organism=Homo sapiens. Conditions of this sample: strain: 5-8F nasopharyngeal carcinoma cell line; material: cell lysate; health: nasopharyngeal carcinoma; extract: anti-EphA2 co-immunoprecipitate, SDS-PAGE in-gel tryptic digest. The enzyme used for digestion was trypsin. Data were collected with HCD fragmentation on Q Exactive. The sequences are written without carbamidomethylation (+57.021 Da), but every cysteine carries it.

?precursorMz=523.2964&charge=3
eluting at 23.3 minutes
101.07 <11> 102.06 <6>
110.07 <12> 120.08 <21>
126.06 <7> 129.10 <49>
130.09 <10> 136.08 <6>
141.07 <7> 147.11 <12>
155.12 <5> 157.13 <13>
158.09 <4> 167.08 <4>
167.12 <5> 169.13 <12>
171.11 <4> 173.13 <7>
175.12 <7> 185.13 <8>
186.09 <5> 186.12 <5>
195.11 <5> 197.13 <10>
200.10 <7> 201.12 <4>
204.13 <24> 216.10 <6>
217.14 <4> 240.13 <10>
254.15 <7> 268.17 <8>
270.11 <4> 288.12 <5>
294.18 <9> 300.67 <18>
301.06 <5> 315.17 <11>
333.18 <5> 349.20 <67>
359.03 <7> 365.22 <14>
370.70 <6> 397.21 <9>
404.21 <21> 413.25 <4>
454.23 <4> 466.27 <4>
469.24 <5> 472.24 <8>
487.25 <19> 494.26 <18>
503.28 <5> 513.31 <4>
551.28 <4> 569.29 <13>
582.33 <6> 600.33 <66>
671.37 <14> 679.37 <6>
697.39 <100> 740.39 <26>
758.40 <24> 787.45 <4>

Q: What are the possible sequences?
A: KADTALASIPPVAEGK [secure]

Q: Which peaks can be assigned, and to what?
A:
147.11: y1
204.13: y2
333.18: y3
404.21: y4
503.28: y5
697.39: y7
349.20: y7^2
315.17: b3
487.25: b5
600.33: b6
300.67: b6^2
671.37: b7
758.40: b8
129.10: y1-H2O
130.09: y1-NH3
186.12: y2-H2O
679.37: y7-H2O
469.24: b5-H2O
582.33: b6-H2O
740.39: b8-H2O
370.70: b8-H2O^2
157.13: int. AL-CO
167.12: int. PP-CO
169.13: int. PV-CO
171.11: int. VA
173.13: int. SI-CO
185.13: int. AL
195.11: int. PP
197.13: int. PV
201.12: int. SI
268.17: int. PVA
270.11: int. ADT-H2O
288.12: int. ADT
294.18: int. PPV
365.22: int. PPVA
397.21: int. PVAE
454.23: int. PVAEG
494.26: int. PPVAE
551.28: int. PPVAEG
102.06: E immonium